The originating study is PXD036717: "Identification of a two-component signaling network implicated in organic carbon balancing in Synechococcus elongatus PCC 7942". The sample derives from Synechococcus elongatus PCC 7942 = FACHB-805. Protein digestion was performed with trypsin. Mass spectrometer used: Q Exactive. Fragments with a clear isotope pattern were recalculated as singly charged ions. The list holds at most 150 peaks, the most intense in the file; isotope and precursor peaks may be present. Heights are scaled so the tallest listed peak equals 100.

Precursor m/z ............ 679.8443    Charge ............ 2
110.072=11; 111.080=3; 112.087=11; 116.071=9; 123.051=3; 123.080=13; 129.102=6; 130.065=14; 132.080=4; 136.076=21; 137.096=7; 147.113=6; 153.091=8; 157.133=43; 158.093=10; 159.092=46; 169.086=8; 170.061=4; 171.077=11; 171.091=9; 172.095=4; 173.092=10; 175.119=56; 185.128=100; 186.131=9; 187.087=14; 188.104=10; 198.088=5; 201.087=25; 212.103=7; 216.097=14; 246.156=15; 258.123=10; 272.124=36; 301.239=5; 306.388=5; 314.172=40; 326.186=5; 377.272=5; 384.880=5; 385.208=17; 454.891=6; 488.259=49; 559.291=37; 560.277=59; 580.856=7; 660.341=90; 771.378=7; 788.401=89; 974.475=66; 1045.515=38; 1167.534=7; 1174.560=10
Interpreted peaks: 175.12: y1, 246.16: y2, 488.26: y5, 559.29: y6, 660.34: y7, 788.40: y8, 974.48: y9, 1045.52: y10, 1174.56: y11, 185.13: b2, 314.17: b3, 385.21: b4, 158.09: y1-NH3, 771.38: y8-NH3, 1167.53: b12-NH3, 157.13: a2, 173.09: internal TA, 201.09: internal AE, 258.12: internal AW, 272.12: internal AEA, 112.09: imm. R-NH3, 159.09: imm. W, 186.13: b2 iso1
Matches:
1. LAEAWQTAGANAR (0.99)
Modifications: none | Molecular formula: C58H91N19O19 | Calculated mass: 1357.6739 Da | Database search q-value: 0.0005 | Observed mass: 1357.674 Da